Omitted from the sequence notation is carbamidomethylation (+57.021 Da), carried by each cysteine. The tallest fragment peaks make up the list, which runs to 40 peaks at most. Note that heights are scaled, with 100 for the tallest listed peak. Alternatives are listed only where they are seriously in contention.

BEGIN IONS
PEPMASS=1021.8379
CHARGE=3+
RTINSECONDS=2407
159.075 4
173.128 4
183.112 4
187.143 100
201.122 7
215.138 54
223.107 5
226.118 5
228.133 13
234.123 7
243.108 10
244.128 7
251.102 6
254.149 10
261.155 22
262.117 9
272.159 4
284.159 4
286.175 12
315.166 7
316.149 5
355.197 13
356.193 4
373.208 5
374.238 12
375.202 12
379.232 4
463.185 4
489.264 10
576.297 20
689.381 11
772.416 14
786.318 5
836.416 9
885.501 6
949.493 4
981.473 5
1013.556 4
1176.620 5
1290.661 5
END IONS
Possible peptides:
1) TLASLNFLNQVQNHENYQIM[Oxidation]ISDLNK (90%)
Chemical formula: C133H211N37O44S
Monoisotopic mass: 3062.5131 Da
Intensity explained: 93%
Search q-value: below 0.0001
Taxon: Flavobacterium johnsoniae
Measured neutral mass: 3062.492 Da
Matched peaks: 159.08 [internal-AS] | 173.13 [internal-SL-CO] | 183.11 [internal-SL-H2O] | 187.14 [a2+] | 201.12 [internal-SL] | 215.14 [b2+] | 228.13 [internal-LN] | 234.12 [internal-NF-CO] | 243.11 [internal-NQ] | 244.13 [y2-NH3+] | 254.15 [internal-LAS-H2O] | 261.16 [y2+] | 262.12 [internal-NF] | 272.16 [internal-LAS] | 286.18 [b3+] | 315.17 [internal-SLN] | 316.15 [internal-ISD] | 355.20 [b4-H2O+] | 356.19 [internal-LNQ] | 373.21 [b4+] | 374.24 [y3+] | 375.20 [internal-LNF] | 463.19 [internal-M[Oxidation]ISD] | 489.26 [y4+] | 576.30 [y5+] | 689.38 [y6+] | 772.42 [y7-CH4SO+] | 836.42 [y7+] | 885.50 [y8-CH4SO+] | 949.49 [y8+] | 981.47 [y16++] | 1013.56 [y9-CH4SO+] | 1176.62 [y10-CH4SO+] | 1290.66 [y11-CH4SO+]

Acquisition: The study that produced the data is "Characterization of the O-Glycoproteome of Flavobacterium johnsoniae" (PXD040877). Sampled organism(s): Flavobacterium johnsoniae UW101. Sample conditions: strain: UW101; material: soluble fraction; extract: SDS-PAGE gel bands, trypsin digest. The protein sample was treated with trypsin for digestion. Run on Orbitrap Fusion Lumos.